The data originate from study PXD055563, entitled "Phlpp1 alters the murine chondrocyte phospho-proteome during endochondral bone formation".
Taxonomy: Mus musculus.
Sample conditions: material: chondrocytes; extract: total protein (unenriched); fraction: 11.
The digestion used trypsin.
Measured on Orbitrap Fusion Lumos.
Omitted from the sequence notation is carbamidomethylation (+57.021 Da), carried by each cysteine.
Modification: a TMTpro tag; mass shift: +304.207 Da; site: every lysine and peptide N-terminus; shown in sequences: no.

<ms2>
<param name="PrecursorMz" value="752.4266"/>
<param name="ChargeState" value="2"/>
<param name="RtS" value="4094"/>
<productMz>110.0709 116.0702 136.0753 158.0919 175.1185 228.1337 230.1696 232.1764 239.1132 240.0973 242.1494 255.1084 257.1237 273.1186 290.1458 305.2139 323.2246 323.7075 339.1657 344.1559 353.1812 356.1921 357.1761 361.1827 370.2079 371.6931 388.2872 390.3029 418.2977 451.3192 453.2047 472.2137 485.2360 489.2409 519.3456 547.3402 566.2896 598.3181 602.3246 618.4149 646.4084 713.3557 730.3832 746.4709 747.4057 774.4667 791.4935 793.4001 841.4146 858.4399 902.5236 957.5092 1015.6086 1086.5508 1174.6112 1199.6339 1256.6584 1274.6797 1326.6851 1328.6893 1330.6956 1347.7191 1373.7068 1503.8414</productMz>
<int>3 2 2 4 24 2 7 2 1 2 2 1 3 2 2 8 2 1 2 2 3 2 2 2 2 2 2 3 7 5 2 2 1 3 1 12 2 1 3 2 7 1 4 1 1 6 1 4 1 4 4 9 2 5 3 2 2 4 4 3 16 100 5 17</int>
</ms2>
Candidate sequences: {"LEVQQLQADR": "99%"}
Modified residues: only the fixed ones
Chemical formula: C58[13C]7H111N17[15N]2O21
Mass error: +0.6 ppm
Share of listed intensity explained: 43%
Bond coverage: 9 of 9
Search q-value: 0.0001
Protein: Nestin (Nes, Q6P5H2)
Taxon: Mus musculus
Order not shown by the fragments: none
Fragment matches: y(1)-NH3 158.0919, y(1) 175.1185, y(2)-NH3 273.1186, y(2) 290.1458, tag ion 305.2139, internal EVQ-H2O 339.1657, y(3)-NH3 344.1559, internal VQQ 356.1921, internal EVQ 357.1761, y(3) 361.1827, internal QQL 370.2079, a(1) 390.3029, b(1) 418.2977, y(4)-NH3 472.2137, internal EVQQ 485.2360, y(4) 489.2409, a(2) 519.3456, b(2) 547.3402, y(5) 602.3246, a(3) 618.4149, b(3) 646.4084, y(6)-NH3 713.3557, y(6) 730.3832, a(4) 746.4709, b(4) 774.4667, y(7)-NH3 841.4146, y(7) 858.4399, b(5) 902.5236, y(8) 957.5092, b(6) 1015.6086, y(9) 1086.5508, precursor 1503.8414